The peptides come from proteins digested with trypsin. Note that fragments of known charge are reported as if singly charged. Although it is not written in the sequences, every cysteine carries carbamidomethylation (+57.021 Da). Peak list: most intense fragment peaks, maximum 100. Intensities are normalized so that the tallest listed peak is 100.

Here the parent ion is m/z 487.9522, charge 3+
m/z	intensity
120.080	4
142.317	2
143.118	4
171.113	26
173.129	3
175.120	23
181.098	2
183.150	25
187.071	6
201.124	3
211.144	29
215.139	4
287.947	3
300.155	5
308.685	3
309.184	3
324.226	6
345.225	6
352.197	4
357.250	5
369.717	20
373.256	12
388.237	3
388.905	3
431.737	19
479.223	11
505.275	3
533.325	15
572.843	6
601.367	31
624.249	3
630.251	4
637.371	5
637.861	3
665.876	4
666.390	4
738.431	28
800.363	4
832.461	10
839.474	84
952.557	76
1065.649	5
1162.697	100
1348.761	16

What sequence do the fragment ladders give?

The precursor sits at m/z 487.9522 with charge 3+, so the neutral mass is 1460.835 Da.

y series, read from the C-terminus, starting from water plus a proton (19.018):
y1 175.120: +156.102 = R
y3 373.256: +198.136 = tentatively V + V
y5 601.367: +228.111 = a gap (could be D + L/I, or E + V, or M + P, in either order)
y6 738.431: +137.064 = H
y7 839.474: +101.043 = T
y8 952.557: +113.083 = L/I
y9 1065.649: +113.092 = L/I
y10 1162.697: +97.048 = P
y ion 1348.761: +186.064 = a gap (could be W, or A + D, or E + G, in either order)
Difference between MH+ and the last y ion: 113.08 = L/I

In the b series, reading runs from the N-terminus and begins at a proton (1.007):
b2 171.113: +170.106 = a gap (could be A + V, or G + L/I, in either order)
b3 300.155: +129.042 = E

The complement of y 1348.761 lies 57.02 from b 171.113: G

That gives LGEPLLTH[228.111][198.136]R; these steps do not settle the rest. Each L may be isoleucine.

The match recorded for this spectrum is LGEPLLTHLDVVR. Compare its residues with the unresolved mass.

LD weighs 228.111, for the gap of 228.111.
VV weighs 198.137, for the gap of 198.136.
The peptide's calculated mass is 1460.835 Da.

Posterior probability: 99%
Explained peaks:
175.120  y1+
373.256  y3+
601.367  y5+
738.431  y6+
369.717  y6++
839.474  y7+
952.557  y8+
1065.649  y9+
533.325  y9++
1162.697  y10+
388.237  y10+++
1348.761  y12+
171.113  b2+
300.155  b3+
572.843  y10-H2O++
637.371  y11-H2O++
637.861  y11-NH3++
665.876  y12-H2O++
143.118  a2+
183.150  int(PL-CO)
187.071  int(GE)
211.144  int(PL)
215.139  int(LT)
324.226  int(PLL)
352.197  int(LTH)